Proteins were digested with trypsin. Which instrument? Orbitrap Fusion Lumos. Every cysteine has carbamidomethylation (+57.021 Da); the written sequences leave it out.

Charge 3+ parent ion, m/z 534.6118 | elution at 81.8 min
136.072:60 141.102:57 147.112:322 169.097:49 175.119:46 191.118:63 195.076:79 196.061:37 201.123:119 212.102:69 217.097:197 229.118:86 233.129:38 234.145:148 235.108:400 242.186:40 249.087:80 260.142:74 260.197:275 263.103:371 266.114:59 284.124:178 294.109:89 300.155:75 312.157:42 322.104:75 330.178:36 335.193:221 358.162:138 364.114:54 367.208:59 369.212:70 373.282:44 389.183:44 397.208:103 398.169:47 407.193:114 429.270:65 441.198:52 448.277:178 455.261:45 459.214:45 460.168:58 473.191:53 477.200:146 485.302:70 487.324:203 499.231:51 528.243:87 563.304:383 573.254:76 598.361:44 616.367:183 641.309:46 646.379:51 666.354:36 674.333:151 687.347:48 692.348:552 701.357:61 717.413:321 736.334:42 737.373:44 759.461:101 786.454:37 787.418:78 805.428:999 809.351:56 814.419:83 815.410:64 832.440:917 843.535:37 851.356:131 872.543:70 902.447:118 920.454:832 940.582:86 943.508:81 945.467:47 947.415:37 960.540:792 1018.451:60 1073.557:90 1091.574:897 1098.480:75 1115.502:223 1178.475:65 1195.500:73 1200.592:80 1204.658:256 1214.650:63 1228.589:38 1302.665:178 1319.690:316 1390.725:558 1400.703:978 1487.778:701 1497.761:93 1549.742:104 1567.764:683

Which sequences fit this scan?
#1 NPADIMKDTENILK, 99%

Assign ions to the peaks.
141.10 (internal PA-CO), 147.11 (y1), 169.10 (internal PA), 195.08 (b2-NH3), 201.12 (internal DI-CO), 212.10 (b2), 229.12 (internal DI), 242.19 (y2-H2O), 260.14 (internal MK), 260.20 (y2), 266.11 (b3-NH3), 284.12 (internal PAD), 300.16 (internal ADI), 373.28 (y3), 397.21 (internal PADI), 398.17 (b4), 460.17 (internal DTEN), 487.32 (y4), 598.36 (y5-H2O), 616.37 (y5), 687.35 (y12-NH3++), 717.41 (y6), 815.41 (y7-NH3), 832.44 (y7), 943.51 (y8-NH3), 960.54 (y8), 1073.56 (y9-H2O), 1091.57 (y9), 1098.48 (b10-NH3), 1115.50 (b10), 1204.66 (y10), 1302.67 (y11-NH3), 1319.69 (y11), 1390.73 (y12), 1487.78 (y13)
Likely also present: FDLEDLTSK (2+), giving 234.15 (y2), 263.10 (b2), 335.19 (y3), 448.28 (y4), 563.30 (y5), 692.35 (y6), 805.43 (y7), 920.45 (y8)